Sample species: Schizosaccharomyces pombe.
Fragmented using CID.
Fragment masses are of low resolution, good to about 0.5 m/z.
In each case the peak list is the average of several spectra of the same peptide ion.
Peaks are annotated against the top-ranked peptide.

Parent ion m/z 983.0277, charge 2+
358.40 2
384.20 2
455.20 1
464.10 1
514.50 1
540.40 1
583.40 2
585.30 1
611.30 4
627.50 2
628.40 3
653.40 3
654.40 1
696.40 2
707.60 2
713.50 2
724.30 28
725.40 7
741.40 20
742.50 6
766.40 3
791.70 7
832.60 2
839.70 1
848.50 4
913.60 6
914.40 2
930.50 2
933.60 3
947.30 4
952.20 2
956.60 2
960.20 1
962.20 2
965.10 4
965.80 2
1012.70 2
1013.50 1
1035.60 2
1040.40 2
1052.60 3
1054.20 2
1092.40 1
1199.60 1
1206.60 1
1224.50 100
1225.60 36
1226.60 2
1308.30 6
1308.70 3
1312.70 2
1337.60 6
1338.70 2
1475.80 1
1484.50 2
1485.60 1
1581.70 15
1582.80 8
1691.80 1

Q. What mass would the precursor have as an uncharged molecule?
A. Applying (m/z − 1.00728) × 2 yields 1964.041 Da.

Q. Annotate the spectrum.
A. 611.30 [b6-17], 628.40 [b6], 653.40 [y5], 654.40 [y5 iso1], 713.50 [a7], 724.30 [b7-17], 725.40 [b7-17 iso1], 741.40 [b7], 742.50 [b7 iso1], 766.40 [y6], 791.70 [y13(2+)], 848.50 [y14(2+)], 913.60 [y7], 914.40 [y7 iso1], 1012.70 [y8], 1052.60 [b10], 1224.50 [y10], 1225.60 [y10 iso1], 1312.70 [b12], 1337.60 [y11], 1338.70 [y11 iso1], 1475.80 [b13], 1581.70 [y13], 1582.80 [y13 iso1]

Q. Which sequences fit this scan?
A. GVLNPFIPDVFIYTDVR - high